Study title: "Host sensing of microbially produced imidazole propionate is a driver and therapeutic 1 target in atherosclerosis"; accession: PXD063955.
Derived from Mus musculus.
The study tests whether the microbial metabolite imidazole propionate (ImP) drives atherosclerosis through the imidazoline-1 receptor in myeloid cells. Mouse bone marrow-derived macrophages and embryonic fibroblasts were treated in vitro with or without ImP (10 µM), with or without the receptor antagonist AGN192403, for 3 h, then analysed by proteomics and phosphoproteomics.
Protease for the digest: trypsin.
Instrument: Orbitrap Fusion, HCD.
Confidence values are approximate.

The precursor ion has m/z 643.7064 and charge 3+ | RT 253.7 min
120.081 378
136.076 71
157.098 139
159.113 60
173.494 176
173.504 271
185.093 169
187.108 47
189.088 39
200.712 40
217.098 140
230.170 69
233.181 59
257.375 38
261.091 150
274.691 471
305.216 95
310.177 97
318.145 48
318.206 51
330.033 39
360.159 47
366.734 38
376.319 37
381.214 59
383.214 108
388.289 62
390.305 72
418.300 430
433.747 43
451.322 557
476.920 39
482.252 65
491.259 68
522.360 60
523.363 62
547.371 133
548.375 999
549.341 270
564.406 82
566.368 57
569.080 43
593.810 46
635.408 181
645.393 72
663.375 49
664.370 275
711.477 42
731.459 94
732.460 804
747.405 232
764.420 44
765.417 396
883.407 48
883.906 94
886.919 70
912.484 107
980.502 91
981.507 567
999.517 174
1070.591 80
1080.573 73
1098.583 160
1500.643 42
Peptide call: [TMTpro]-IMN[Deamidated]TFSVVPSPK[TMTpro] (high)
Mods: a TMTpro tag on the N-terminus, deamidation on N3 and a TMTpro tag on K12 | Molecular formula: C76[13C]14H147N15[15N]4O24S | Theoretical neutral mass: 1928.0938 Da | Error: +1.8 ppm | Intensity explained: 71% | Bond coverage: 11 of 11 | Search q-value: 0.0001 | Measured neutral mass: 1928.097 Da | Residues whose order the peaks leave open: none
Peak labels:
120.081 378 immonium F
136.076 71 unassigned
157.098 139 internal PS-CO
159.113 60 internal SV-CO
173.494 176 unassigned
173.504 271 unassigned
185.093 169 internal PS
187.108 47 internal SV
189.088 39 unassigned
200.712 40 unassigned
217.098 140 unassigned
230.170 69 unassigned
233.181 59 unassigned
257.375 38 unassigned
261.091 150 unassigned
274.691 471 y2++
305.216 95 whole tag
310.177 97 unassigned
318.145 48 unassigned
318.206 51 y3++
330.033 39 unassigned
360.159 47 unassigned
366.734 38 y4++
376.319 37 unassigned
381.214 59 internal VPSP
383.214 108 unassigned
388.289 62 unassigned
390.305 72 a1+
418.300 430 b1+
433.747 43 unassigned
451.322 557 y1+
476.920 39 unassigned
482.252 65 unassigned
491.259 68 unassigned
522.360 60 unassigned
523.363 62 unassigned
547.371 133 unassigned
548.375 999 y2+
549.341 270 b2+
564.406 82 unassigned
566.368 57 unassigned
569.080 43 unassigned
593.810 46 unassigned
635.408 181 y3+
645.393 72 unassigned
663.375 49 unassigned
664.370 275 b3+
711.477 42 unassigned
731.459 94 unassigned
732.460 804 y4+
747.405 232 b4-H2O+
764.420 44 unassigned
765.417 396 b4+
883.407 48 unassigned
883.906 94 unassigned
886.919 70 unassigned
912.484 107 b5+
980.502 91 unassigned
981.507 567 b6-H2O+
999.517 174 b6+
1070.591 80 a7+
1080.573 73 b7-H2O+
1098.583 160 b7+
1500.643 42 unassigned